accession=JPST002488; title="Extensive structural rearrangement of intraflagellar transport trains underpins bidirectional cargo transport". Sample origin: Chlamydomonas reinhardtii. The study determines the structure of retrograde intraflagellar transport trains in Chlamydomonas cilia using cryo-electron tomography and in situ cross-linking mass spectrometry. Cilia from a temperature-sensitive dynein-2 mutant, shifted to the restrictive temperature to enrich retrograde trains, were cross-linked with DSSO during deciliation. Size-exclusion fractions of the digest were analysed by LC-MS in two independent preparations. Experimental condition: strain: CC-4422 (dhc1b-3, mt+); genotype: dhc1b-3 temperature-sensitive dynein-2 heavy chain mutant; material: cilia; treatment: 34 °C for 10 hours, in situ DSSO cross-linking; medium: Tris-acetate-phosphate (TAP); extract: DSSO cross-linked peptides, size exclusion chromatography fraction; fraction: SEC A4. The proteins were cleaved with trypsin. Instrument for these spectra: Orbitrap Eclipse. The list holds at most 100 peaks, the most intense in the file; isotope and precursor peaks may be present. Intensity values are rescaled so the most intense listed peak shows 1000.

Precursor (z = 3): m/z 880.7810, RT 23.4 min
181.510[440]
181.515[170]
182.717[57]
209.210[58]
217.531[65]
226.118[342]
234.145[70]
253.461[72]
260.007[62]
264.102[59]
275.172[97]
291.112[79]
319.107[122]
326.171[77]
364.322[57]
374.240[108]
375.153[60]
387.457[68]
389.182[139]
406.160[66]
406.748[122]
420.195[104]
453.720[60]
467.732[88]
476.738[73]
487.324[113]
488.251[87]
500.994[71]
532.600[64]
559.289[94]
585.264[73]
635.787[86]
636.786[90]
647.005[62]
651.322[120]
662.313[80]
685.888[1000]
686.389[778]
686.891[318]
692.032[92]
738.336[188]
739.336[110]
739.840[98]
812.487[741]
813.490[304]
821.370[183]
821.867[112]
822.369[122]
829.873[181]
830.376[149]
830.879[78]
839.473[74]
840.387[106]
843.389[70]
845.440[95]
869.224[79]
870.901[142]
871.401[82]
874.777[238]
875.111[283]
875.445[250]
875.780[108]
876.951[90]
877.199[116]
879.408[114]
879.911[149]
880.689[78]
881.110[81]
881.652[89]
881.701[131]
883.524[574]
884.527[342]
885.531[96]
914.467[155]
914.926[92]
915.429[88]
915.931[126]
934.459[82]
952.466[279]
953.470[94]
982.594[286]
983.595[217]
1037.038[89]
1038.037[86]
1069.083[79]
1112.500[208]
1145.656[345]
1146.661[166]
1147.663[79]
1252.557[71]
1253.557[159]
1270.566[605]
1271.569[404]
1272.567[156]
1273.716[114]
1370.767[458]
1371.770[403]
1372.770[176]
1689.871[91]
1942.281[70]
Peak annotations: 275.17 is y3 | 374.24 is y4 | 487.32 is y5 | 812.49 is y8 | 406.75 is y8++ | 883.52 is y9 | 982.59 is y10 | 1145.66 is y11 | 1273.72 is y12 | 1370.77 is y13 | 685.89 is y13++ | 738.34 is b7 | 420.20 is b8++ | 952.47 is b9 | 476.74 is b9++ | 1112.50 is b10 | 585.26 is b11++ | 1270.57 is b12 | 635.79 is b12++ | 829.87 is b15++ | 914.93 is b17++ | 821.37 is b8-H2O | 934.46 is b9-H2O | 467.73 is b9-H2O++ | 1252.56 is b12-H2O | 870.90 is b16-NH3++ | 874.78 is precursor-H2O+++ | 226.12 is int PQ | 319.11 is int C[Carbamidomethyl]GT | 326.17 is int PEV | 389.18 is int PQY | 488.25 is int PQYV | 559.29 is int PQYVA | 686.39 is y13++ iso1 | 686.89 is y13++ iso2 | 739.34 is b7 iso1 | 813.49 is y8 iso1 | 822.37 is b8-H2O iso1 | 830.38 is b15++ iso1 | 830.88 is b15++ iso2 | 871.40 is b16-NH3++ iso1 | 875.11 is precursor-H2O+++ iso1 | 875.45 is precursor-H2O+++ iso2 | 875.78 is precursor-H2O+++ iso3 | 884.53 is y9 iso1 | 885.53 is y9 iso2 | 915.43 is b17++ iso1 | 915.93 is b17++ iso2 | 953.47 is b9 iso1 | 983.60 is y10 iso1 | 1146.66 is y11 iso1 | 1147.66 is y11 iso2 | 1271.57 is b12 iso1 | 1272.57 is b12 iso2 | 1371.77 is y13 iso1 | 1372.77 is y13 iso2
Candidate peptides:
1. HAVNGMQTIC[Carbamidomethyl]GTPQYVAPEVIVGAK (prob. 0.99)
Elemental formula: C115H186N32O35S2
Error: +0.5 ppm
Bonds covered: 14 of 24
Measured neutral mass: 2639.321 Da
Stretches of unproven order: H1-Q7, P18-V20, G23-K25